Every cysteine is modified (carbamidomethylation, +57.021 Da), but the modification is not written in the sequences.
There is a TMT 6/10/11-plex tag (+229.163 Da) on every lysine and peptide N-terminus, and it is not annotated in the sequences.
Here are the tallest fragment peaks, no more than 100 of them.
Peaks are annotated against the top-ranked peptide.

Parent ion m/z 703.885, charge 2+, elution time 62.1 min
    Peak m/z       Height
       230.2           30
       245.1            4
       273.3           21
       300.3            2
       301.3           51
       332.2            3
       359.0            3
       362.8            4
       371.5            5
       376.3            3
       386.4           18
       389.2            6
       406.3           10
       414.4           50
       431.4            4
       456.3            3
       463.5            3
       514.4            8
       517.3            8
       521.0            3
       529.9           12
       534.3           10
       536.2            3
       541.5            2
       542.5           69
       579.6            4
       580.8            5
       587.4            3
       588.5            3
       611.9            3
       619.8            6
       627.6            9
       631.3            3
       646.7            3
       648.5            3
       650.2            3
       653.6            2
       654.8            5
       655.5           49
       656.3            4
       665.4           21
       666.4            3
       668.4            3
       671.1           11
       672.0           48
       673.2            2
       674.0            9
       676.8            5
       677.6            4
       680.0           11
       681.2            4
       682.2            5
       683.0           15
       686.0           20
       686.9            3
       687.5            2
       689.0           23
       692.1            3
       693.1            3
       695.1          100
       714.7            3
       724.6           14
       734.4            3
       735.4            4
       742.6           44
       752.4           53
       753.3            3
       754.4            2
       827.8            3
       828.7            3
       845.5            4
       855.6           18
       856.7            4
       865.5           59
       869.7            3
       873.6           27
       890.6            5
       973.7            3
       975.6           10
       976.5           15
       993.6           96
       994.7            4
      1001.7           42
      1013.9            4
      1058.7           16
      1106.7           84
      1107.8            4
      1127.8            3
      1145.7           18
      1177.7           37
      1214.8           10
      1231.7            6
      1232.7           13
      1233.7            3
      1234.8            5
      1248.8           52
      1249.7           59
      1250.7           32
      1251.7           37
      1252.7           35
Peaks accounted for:
406.3  y(4)
534.3  y(5) +Q
665.4  y(6) +M
752.4  y(7) +S
865.5  y(8) +L
993.6  y(9) +Q
1106.7  y(10) +I
301.3  b(1) +A
414.4  b(2) +I
542.5  b(3) +Q
655.5  b(4) +L
742.6  b(5) +S
873.6  b(6) +M
1001.7  b(7) +Q
1058.7  b(8) +G
1145.7  b(9) +S
1232.7  b(10) +S
332.2  y(3)-NH3
389.2  y(4)-NH3
517.3  y(5)-NH3
734.4  y(7)-H2O
735.4  y(7)-NH3
975.6  y(9)-H2O
976.5  y(9)-NH3
724.6  b(5)-H2O
855.6  b(6)-H2O
1127.8  b(9)-H2O
1214.8  b(10)-H2O
273.3  a(1)
386.4  a(2)
514.4  a(3)
627.6  a(4)
973.7  a(7)
695.1  prec-H2O^2
656.3  b(4) M+1
666.4  y(6) M+1
753.3  y(7) M+1
994.7  y(9) M+1
1107.8  y(10) M+1
1233.7  b(10) M+1
Putative IDs:
1. AIQLSMQGSSR (99%)
Molecular formula: C55[13C]4H104N17[15N]O19S
Intensity explained: 63%
Bond coverage: 10 of 10
Taxon: Homo sapiens
Observed mass: 1405.755 Da

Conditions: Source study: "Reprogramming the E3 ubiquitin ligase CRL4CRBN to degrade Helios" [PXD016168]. Origin (species): Homo sapiens. Conditions of this sample: run type: fraction series; strain: Jurkat; material: cells; health: T-cell acute lymphoblastic leukemia cell line; time: 4 hours; tmt channels: vehicle (DMSO) x3, ALV1 1 µM, ALV2 1 µM; fraction: 20. Enzyme used for proteolysis: trypsin. Spectra from Orbitrap Fusion Lumos, fragmentation method CID. Low-resolution MS/MS; allow 0.5 m/z on fragment masses.